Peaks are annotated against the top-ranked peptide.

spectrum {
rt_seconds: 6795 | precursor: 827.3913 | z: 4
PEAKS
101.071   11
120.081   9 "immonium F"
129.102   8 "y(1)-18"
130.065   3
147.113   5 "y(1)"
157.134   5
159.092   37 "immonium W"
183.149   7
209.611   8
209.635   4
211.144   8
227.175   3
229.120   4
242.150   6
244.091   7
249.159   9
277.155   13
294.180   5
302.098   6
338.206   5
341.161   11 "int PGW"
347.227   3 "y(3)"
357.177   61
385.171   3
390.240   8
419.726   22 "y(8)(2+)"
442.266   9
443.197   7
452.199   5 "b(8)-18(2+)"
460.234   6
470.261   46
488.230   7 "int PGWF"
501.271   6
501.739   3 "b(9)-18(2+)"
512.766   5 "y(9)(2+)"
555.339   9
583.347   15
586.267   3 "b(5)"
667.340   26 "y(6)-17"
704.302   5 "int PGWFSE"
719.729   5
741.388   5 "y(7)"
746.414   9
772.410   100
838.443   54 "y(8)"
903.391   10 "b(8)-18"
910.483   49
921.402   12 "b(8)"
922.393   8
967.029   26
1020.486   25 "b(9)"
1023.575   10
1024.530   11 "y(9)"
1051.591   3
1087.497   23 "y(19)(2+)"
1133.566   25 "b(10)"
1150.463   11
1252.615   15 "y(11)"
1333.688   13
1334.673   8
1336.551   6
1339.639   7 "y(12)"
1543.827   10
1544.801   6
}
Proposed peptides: {"KEPAC[+57.0215]FSTVIPGWFSEMSPMWPGEAHSLK": 0.90}
PTMs: carbamidomethylation on C5
Elemental formula: C151H220N36O42S3
Monoisotopic mass: 3305.5348 Da
Explained intensity: 39%
Cleavages seen: 11 of 28
Precursor neutral mass: 3305.536 Da

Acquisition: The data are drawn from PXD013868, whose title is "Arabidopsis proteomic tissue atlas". Sampled organism(s): Arabidopsis thaliana. Tissues homogenized, trypsin digested; full proteome fractionated by hydrophilic strong anion exchange (24 fractions), phosphopeptides IMAC-enriched and basic RP fractionated; native SEC (Superose 6, 80 fractions); DDA on Q Exactive HF. Conditions of this sample: strain: Columbia-0; genotype: wild type. Proteins were proteolysed with trypsin. How were the spectra acquired? On Q Exactive HF, using HCD.